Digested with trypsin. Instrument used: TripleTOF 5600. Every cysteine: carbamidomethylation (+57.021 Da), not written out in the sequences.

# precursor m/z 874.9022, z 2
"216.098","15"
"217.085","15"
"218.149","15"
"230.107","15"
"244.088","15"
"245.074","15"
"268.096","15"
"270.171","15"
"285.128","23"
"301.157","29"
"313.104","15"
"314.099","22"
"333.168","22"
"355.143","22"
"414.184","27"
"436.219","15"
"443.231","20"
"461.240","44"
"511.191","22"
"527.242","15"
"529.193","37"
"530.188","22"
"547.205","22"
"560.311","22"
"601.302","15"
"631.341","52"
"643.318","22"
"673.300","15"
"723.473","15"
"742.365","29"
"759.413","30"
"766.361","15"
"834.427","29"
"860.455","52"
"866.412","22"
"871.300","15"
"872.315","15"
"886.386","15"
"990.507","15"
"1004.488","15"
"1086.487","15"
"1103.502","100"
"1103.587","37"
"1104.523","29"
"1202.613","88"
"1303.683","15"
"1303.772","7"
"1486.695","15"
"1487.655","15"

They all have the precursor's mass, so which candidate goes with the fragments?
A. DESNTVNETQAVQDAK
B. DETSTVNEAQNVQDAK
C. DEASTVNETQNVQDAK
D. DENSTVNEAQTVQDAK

The peptide is DESNTVNETQAVQDAK (A). Looking at matched b and y ions, we get 9 for A, 4 for B, 4 for C and 7 for D.

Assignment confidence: 99%
Fragment ions: NT internal = 216.098, a2 = 217.085, y2 = 218.149, b2 = 245.074, b3-H2O = 314.099, y4-H2O = 443.231, y4 = 461.240, b5-H2O = 529.193, b5-NH3 = 530.188, b5 = 547.205, y5 = 560.311, y6 = 631.341, y12-H2O++ = 643.318, y7-NH3 = 742.365, y7 = 759.413, y8 = 860.455, prec-NH3++ = 866.412, y11 = 1202.613, y12 = 1303.683